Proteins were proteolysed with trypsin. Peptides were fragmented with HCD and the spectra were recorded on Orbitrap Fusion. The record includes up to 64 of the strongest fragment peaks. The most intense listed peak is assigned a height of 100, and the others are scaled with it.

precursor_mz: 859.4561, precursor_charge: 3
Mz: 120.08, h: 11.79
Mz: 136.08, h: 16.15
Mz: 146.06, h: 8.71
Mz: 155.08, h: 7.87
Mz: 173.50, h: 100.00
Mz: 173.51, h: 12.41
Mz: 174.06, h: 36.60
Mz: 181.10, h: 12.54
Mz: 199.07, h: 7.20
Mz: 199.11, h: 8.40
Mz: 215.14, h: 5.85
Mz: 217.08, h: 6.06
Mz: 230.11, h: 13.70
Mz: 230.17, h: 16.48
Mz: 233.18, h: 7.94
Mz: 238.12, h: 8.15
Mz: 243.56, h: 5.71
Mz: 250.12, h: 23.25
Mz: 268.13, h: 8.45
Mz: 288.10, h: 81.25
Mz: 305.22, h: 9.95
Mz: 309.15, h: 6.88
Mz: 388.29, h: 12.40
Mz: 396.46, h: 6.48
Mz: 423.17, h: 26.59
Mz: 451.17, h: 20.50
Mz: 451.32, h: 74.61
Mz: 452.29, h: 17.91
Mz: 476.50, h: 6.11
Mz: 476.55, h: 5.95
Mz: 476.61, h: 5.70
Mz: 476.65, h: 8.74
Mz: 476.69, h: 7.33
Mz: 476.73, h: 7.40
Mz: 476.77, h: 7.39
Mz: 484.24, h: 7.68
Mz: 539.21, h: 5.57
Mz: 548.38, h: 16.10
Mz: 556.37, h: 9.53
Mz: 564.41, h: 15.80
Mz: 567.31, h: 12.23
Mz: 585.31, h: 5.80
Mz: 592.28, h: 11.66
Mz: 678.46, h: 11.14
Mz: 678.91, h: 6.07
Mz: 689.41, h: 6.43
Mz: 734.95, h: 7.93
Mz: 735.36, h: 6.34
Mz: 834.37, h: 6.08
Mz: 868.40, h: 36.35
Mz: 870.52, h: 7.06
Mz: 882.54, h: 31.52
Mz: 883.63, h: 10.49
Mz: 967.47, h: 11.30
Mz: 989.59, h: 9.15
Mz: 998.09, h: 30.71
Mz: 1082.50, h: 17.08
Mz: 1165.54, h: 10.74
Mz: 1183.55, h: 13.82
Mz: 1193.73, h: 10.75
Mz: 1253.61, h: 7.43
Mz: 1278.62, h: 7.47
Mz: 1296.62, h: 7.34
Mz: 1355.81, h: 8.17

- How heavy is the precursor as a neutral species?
  Evaluating 3 × (m/z − 1.00728) gives 2575.346 Da.

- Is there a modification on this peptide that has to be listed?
  Yes, list acetylation on the N-terminus, a TMTpro tag on K16 and a TMTpro tag on K17.

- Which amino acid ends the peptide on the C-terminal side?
  K = lysine.

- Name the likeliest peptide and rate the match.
  [Acetyl]-MNYMPGTASLIEDIDK[TMTpro]K[TMTpro] 0.99

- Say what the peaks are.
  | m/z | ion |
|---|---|
| 136.08 | immonium Y |
| 146.06 | a1 |
| 174.06 | b1 |
| 230.11 | internal-GTA |
| 288.10 | b2 |
| 305.22 | cleaved tag |
| 423.17 | a3 |
| 451.17 | b3 |
| 451.32 | y1 |
| 556.37 | y4 2+ |
| 734.95 | y7 2+ |
| 870.52 | y10 2+ |
| 883.63 | y2 |
| 998.09 | y13 2+ |
| 1355.81 | y6 |

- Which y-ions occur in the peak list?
  y1, y2, y4, y6, y7, y10 and y13.

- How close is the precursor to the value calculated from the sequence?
  The calculated m/z equals 859.4580; accordingly, the error equals -2.3 ppm.

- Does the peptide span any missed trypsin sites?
  1, after K16.

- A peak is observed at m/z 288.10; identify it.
  m/z 288.10 is identified as b2, representing the first 2 residues (MN), charge 1+.